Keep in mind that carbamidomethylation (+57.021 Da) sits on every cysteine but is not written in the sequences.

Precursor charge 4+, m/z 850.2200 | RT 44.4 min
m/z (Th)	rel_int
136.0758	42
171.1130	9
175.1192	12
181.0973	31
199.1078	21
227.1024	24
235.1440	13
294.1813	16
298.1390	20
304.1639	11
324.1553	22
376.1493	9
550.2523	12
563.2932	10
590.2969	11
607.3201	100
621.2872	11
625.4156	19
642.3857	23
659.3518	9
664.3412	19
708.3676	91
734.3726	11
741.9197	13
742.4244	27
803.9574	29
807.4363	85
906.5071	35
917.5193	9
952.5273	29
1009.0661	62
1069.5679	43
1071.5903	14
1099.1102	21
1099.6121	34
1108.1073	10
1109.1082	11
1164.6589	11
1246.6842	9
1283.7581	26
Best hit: AELRRPPPAPAQPPEPEALPTIYVVTPTYAR
Estimated probability: 60%
Measured neutral mass: 3396.851 Da
Fragment matches:
| m/z | ion |
|---|---|
| 175.1192 | y1 |
| 607.3201 | y5 |
| 304.1639 | y5^2+ |
| 708.3676 | y6 |
| 807.4363 | y7 |
| 906.5071 | y8 |
| 1069.5679 | y9 |
| 590.2969 | y5-NH3 |
| 171.1130 | internal PT-CO |
| 181.0973 | internal PT-H2O |
| 199.1078 | internal PT |
| 227.1024 | internal PE |
| 298.1390 | internal PEA |
| 324.1553 | internal PPE |
| 550.2523 | internal PPEPE |
| 621.2872 | internal PPEPEA |
| 136.0758 | Imm-Y |

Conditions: The biological material was derived from Homo sapiens. For these spectra the fragmentation method was HCD.